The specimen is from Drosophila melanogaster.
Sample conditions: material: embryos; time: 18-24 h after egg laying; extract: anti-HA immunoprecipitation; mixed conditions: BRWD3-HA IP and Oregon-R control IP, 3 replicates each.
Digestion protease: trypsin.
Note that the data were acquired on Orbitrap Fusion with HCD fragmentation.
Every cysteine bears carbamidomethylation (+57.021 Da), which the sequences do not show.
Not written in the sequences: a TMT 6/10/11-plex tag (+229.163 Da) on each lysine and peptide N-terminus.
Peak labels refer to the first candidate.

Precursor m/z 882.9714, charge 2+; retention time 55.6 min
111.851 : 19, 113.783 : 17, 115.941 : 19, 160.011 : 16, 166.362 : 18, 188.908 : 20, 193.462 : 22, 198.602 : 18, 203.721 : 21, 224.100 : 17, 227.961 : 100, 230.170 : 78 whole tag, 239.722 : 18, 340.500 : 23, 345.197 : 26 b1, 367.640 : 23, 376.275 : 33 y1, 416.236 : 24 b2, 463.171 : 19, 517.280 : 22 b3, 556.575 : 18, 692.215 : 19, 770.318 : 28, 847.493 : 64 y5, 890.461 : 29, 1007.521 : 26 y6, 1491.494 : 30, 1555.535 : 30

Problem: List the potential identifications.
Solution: DATLQCPTCLK 0.99

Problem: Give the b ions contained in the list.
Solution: b1, b2 and b3.

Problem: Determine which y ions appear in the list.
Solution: y1, y5 and y6.